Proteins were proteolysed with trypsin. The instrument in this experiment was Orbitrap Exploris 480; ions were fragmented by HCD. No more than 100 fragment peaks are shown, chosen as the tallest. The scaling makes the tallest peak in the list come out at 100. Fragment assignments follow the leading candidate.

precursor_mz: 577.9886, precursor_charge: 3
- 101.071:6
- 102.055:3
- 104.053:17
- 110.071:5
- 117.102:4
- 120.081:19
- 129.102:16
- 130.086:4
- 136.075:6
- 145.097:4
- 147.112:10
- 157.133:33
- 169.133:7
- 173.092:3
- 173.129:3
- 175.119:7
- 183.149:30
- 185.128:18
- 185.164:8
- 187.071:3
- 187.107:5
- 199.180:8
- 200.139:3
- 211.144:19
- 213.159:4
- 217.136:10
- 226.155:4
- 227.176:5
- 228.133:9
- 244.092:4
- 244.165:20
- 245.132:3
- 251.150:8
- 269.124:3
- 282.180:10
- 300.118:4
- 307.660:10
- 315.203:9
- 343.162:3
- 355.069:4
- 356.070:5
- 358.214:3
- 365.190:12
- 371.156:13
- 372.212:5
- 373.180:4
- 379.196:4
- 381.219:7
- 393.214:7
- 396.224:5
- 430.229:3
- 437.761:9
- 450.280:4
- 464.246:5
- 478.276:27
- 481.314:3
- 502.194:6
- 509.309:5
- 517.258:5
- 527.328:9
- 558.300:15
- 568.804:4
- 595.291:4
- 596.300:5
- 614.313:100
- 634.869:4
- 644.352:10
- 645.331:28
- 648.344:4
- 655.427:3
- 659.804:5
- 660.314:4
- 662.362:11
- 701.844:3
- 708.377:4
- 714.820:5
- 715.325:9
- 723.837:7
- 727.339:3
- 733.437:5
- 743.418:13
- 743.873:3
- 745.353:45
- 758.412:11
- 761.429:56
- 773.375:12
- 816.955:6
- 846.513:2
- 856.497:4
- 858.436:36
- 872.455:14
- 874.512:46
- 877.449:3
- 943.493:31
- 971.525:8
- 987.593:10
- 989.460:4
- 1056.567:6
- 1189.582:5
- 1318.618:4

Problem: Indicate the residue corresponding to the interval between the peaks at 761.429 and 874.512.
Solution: Gap 113.083: leucine or isoleucine (L/I), residue mass 113.084.

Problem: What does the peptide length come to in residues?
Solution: Number of residues: 16.

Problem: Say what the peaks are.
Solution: y1 +K = 147.112, y2 +P = 244.165, y3 +A = 315.203, y4 +D = 430.229, y5 +S = 517.258, y6 +P = 614.313, y6^2 = 307.660, y7 +M = 745.353, y7^2 = 373.180, y8 +I = 858.436, y9 +I = 971.525, b2 +LH = 251.150, b3 +N = 365.190, b4 +I = 478.276, b6 +PS = 662.362, b7 +V = 761.429, b7^2 = 381.219, b8 +I = 874.512, b8^2 = 437.761, b9 +I = 987.593, y1-H2O = 129.102, y1-NH3 = 130.086, y2-H2O = 226.155, y6-H2O = 596.300, y7-H2O = 727.339, b5-NH3 = 558.300, b6-H2O = 644.352, b6-NH3 = 645.331, b7-H2O = 743.418, b7-H2O^2 = 372.212, b8-H2O = 856.497, a4 = 450.280, a7 = 733.437, a8 = 846.513, internal IP-CO = 183.149, internal VI-CO = 185.164, internal DA = 187.071, internal SV = 187.107, internal II-CO = 199.180, internal NI-CO = 200.139, internal IP = 211.144, internal VI = 213.159, internal IM-CO = 217.136, internal II = 227.176, internal NI = 228.133, internal IM = 245.132, internal PSD = 300.118, internal IIM = 358.214, internal PSDA = 371.156, imm M = 104.053, imm H = 110.071

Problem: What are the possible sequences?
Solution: LHNIPSVIIMPSDAPK [99%]

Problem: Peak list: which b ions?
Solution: b2, b3, b4, b6, b7, b8 and b9.

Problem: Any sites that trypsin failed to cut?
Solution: No.

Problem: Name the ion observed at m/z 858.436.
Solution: m/z: 858.436 | Ion: y8 | Description: the last 8 residues (IMPSDAPK), charge 1+

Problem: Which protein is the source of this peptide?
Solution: Threonine dehydratase catabolic (tdcB1, Q1MBZ1, Rhizobium johnstonii), residues 89 to 104 (not unique: other genes encoding it, 9).